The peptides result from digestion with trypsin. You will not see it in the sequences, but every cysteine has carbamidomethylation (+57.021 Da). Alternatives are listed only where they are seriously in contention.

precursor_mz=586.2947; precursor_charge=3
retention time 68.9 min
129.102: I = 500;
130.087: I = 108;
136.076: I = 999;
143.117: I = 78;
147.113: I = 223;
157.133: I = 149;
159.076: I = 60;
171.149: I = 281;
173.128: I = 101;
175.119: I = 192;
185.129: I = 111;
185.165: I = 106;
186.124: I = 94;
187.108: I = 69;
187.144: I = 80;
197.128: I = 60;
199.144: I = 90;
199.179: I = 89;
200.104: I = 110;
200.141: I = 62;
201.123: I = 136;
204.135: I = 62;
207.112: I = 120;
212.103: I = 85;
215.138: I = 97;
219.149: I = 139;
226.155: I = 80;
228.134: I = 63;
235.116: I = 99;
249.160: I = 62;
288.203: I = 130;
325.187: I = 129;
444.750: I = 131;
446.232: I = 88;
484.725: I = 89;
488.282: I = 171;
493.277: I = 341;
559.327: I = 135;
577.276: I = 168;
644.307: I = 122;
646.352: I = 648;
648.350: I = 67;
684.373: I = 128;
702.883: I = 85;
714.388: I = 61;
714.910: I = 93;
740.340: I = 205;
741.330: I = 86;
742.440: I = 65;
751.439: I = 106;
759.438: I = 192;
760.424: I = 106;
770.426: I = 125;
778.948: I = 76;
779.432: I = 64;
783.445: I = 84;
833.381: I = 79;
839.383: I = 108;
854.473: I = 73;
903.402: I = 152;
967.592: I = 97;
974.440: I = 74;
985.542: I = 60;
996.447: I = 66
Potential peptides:
* AQLKDQVAYYMNNAK: 99%
Mods: none
Theoretical neutral mass: 1755.8614 Da
Precursor mass error: +0.5 ppm
Cleavages seen: 8 of 14
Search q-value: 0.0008
Order not fixed by the main ion series: A1-Q2, L3-Q6, N12-A14
Ions assigned: y1-H2O = 129.102, y1-NH3 = 130.087, immonium Y = 136.076, y1 = 147.113, b2 = 200.104, y2-H2O = 200.141, y2-NH3 = 201.123, y4 = 446.232, y5 = 577.276, b6 = 684.373, y6 = 740.340, b8 = 854.473, y7 = 903.402, y8 = 974.440